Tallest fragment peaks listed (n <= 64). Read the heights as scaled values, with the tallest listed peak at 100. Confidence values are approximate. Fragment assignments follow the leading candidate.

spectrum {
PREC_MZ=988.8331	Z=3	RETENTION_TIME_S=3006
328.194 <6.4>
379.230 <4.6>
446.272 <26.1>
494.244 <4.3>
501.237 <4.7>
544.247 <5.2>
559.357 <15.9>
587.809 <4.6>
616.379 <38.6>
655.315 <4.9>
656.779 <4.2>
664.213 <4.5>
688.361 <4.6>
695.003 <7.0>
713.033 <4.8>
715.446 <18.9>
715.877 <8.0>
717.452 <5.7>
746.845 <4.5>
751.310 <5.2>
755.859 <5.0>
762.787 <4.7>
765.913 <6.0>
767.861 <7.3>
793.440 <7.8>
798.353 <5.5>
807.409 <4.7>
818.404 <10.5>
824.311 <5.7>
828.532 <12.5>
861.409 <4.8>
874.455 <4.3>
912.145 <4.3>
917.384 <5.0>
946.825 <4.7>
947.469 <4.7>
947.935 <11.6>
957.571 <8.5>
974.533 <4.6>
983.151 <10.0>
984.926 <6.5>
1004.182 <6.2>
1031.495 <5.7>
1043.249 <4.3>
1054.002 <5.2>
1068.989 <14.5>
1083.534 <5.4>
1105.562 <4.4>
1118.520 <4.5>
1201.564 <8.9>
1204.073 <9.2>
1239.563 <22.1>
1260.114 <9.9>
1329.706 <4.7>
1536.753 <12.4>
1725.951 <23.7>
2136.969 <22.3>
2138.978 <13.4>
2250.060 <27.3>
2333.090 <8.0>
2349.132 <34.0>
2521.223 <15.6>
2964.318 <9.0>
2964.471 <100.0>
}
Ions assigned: y6+ at 616.379, b21+ at 2349.132, b20+ at 2250.060, y4+ at 446.272, y16+ at 1725.951, b19+ at 2136.969, b11+ at 1239.563, y7+ at 715.446, y5+ at 559.357, b19++ at 1068.989, y8+ at 828.532, b15++ at 818.404, prec-NH3+++ at 983.151, b23++ at 1260.114, y9+ at 957.571, y13++ at 715.877, b9-H2O++ at 501.237, y12+ at 1329.706
Rank 1: ELTERN[Deamidated]GFAGYPVVTEENELVGIITGR, probability 65%; else none of these, probability 35%

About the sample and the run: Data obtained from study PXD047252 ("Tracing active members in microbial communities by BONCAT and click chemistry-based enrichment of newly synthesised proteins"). Species in the dataset: Saccharomyces cerevisiae and Escherichia coli str. K-12 substr. W3110. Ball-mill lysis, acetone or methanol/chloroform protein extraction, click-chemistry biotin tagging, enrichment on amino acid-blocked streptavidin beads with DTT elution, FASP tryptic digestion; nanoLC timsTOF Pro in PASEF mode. Recorded for this sample: extract: newly synthesised protein eluate (amino acid-blocked streptavidin beads). The protease here was trypsin. Measured on Bruker Daltonics timsTOF series.